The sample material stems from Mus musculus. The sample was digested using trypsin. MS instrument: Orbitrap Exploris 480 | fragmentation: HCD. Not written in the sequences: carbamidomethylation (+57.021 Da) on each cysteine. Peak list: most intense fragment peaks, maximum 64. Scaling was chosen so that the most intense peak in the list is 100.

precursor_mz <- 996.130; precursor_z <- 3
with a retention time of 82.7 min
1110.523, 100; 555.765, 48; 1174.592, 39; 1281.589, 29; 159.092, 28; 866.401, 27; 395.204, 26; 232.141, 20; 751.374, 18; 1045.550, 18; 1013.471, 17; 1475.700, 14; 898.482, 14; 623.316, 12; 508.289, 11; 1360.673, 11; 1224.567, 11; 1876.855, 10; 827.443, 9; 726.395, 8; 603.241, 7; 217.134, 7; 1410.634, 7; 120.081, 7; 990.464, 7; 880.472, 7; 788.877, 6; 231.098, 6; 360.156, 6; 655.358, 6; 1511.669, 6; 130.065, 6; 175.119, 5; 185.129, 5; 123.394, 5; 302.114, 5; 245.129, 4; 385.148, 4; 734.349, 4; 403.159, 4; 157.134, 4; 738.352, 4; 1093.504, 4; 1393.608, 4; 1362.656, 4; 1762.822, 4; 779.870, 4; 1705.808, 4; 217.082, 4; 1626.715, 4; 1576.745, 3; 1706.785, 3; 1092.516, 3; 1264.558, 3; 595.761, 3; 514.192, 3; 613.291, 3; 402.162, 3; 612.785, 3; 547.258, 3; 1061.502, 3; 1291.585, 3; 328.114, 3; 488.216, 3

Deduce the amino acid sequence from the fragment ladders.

The precursor ion at m/z 996.130 carries charge 3+, so its neutral mass is 2985.368 Da.

From the C-terminus, the y series, with water plus one proton (19.018) as its origin:
y1 175.119: +156.101 = R
y2 232.141: +57.022 = G
y3 395.204: +163.063 = Y
y4 508.289: +113.085 = L/I
y5 623.316: +115.027 = D
y6 751.374: +128.058 = Q
y7 866.401: +115.027 = D
y8 1013.471: +147.070 = F
y9 1110.523: +97.052 = P
y10 1224.567: +114.044 = N
y11 1281.589: +57.022 = G
y12 1410.634: +129.045 = E
y13 1511.669: +101.035 = T
y14 1626.715: +115.046 = D
Remainder from the last y ion to MH+: 1359.66 = an unresolved gap

The b series goes from the N-terminus, and its starting value is a proton (1.007):
b2 185.129: +184.122 = a mass that would fit A + L/I
b ion 655.358: +470.229 = an unresolved gap
b ion 726.395: +71.037 = A
b ion 827.443: +101.048 = T
b ion 898.482: +71.039 = A
b ion 1045.550: +147.068 = F
b ion 1174.592: +129.042 = E
b ion 1360.673: +186.081 = W
b ion 1475.700: +115.027 = D
b ion 1576.745: +101.045 = T
b ion 1762.822: +186.077 = a mass that would fit W, or A + D, or E + G
b ion 1876.855: +114.033 = N

Partial sequence: [184.122 Da][470.229 Da]ATAFEWDTEGNPFDQDLYGR. I and L are not distinguished.

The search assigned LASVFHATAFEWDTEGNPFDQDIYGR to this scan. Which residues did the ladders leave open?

- LA: calculated 184.121, observed 184.122
- SVFH: calculated 470.228, observed 470.229
Whole peptide: calculated 2985.357 Da, measured 2985.368.

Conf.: 0.99
Ions assigned:
ion	m/z
y1+	175.12
y2+	232.14
y3+	395.20
y4+	508.29
y5+	623.32
y6+	751.37
y7+	866.40
y8+	1013.47
y9+	1110.52
y9++	555.77
y10+	1224.57
y10++	612.79
y11+	1281.59
y12+	1410.63
y13+	1511.67
y14+	1626.72
b2+	185.13
b6+	655.36
b7+	726.40
b8+	827.44
b9+	898.48
b10+	1045.55
b11+	1174.59
b12+	1360.67
b13+	1475.70
b13++	738.35
b14+	1576.75
b14++	788.88
b16+	1762.82
b17+	1876.86
y6-NH3+	734.35
y9-H2O+	1092.52
y9-NH3+	1093.50
y11-NH3+	1264.56
y12-NH3+	1393.61
b9-H2O+	880.47
b14-H2O++	779.87
a2+	157.13
int(DT)	217.08
int(PF-CO)	217.13
int(TE)	231.10
int(PF)	245.13
int(WD)	302.11
int(PFD)	360.16
int(WDT-H2O)	385.15
int(TEGN)	402.16
int(WDT)	403.16
int(PFDQ)	488.22
int(PFDQD)	603.24
F immonium	120.08
W immonium	159.09
y10++ M+1	613.29